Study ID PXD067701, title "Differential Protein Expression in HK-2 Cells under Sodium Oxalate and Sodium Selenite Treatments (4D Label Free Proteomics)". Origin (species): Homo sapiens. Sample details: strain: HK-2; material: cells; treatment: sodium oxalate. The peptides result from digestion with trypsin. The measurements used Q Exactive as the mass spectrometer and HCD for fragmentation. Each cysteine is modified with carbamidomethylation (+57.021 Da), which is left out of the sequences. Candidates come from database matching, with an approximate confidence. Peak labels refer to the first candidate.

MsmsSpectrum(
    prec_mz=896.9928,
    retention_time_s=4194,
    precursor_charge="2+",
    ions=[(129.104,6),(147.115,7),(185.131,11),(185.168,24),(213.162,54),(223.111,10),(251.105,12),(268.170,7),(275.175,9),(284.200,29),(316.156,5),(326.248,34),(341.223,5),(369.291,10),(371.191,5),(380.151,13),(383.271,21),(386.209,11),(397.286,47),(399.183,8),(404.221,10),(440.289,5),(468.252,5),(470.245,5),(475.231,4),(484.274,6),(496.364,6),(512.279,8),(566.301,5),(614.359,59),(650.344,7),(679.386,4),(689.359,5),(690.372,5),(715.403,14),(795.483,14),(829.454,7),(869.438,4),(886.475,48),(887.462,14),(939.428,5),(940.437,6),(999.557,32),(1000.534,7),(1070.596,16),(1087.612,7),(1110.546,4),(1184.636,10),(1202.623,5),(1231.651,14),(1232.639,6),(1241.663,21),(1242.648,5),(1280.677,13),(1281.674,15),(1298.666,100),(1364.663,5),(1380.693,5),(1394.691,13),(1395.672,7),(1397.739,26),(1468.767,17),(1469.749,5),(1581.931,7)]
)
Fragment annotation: 887.462 y7, 1000.534 y8 +I, 1231.651 y11 +GSS, 1394.691 y12 +Y, 869.438 y7-H2O, 268.170 b3-H2O
Leading candidate: VVSIYGSSIDVELQQR
Estimated probability: 90%
Close rivals: nothing close
Calculated mass: 1791.9367 Da; Backbone bonds with an ion: 4 of 15; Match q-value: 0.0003; From protein: AP-1 complex subunit gamma-1 (AP1G1, O43747); Taxon: Homo sapiens; Stretches of unproven order: V1-I4, G6-S8, D10-R16